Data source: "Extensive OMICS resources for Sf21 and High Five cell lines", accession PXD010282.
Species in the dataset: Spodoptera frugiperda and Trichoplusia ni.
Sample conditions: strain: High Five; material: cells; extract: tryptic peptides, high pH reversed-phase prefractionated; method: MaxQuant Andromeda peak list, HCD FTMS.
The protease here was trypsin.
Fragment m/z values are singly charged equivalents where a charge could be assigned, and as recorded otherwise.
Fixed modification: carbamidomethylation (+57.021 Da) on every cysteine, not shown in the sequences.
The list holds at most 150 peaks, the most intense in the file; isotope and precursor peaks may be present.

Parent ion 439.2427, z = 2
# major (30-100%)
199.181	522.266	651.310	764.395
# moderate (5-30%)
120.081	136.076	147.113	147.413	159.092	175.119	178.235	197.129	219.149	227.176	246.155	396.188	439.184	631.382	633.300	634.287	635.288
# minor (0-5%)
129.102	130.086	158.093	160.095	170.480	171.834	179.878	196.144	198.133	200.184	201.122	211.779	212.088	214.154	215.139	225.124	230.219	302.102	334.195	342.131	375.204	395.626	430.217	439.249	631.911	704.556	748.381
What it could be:
- LLEFEAR | firm
Precursor error: +0.4 ppm
Share of listed intensity explained: 60%
Bond coverage: 6 of 6
Source protein: Shootin-1-like (LOC113494772, A0A7E5VL72)
Protein positions: 229-235
Taxon: Trichoplusia ni
Measured neutral mass: 876.471 Da
Order not shown by the fragments: none
Ion assignments: y1 +R at 175.119, y2 +A at 246.155, y3 +E at 375.204, y4 +F at 522.266, y5 +E at 651.310, y6 +L at 764.395, b2 +LL at 227.176, y1-NH3 at 158.093, y5-H2O at 633.300, y5-NH3 at 634.287, a2 at 199.181, immonium F at 120.081, a2+i at 200.184